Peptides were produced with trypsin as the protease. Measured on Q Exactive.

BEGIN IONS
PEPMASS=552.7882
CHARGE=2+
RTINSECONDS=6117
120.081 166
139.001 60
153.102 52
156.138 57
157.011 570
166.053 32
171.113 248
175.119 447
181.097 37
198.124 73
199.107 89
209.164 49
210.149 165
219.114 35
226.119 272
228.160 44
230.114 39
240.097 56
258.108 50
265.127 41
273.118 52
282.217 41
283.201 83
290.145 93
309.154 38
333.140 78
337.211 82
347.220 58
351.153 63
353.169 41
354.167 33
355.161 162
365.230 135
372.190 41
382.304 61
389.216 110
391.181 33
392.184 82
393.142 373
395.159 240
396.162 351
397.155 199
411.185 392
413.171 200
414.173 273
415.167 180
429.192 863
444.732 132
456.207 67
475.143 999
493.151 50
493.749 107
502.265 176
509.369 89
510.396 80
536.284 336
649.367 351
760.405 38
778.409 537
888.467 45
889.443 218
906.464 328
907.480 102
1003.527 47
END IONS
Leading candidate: TPQEIFVDR
Match probability: 0.99
PTMs: none; Formula: C49H77N13O16; Theoretical neutral mass: 1103.5611 Da; Mass error: +0.7 ppm; Bond coverage: 8 of 8; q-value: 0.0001; Peptide ends: one end was not made by the enzyme; Residues whose order the peaks leave open: none
Assignments:
F immonium: 120.081
a2+: 171.113
y1+: 175.119
b2-H2O+: 181.097
b2+: 199.107
y2-NH3+: 273.118
y2+: 290.145
b3-H2O+: 309.154
int. PQE: 355.161
y3-NH3+: 372.190
y3+: 389.216
y7-H2O++: 444.732
b4+: 456.207
y8-NH3++: 493.749
y8++: 502.265
y4+: 536.284
y5+: 649.367
y6-H2O+: 760.405
y6+: 778.409
y7-H2O+: 888.467
y7-NH3+: 889.443
y7+: 906.464
y8+: 1003.527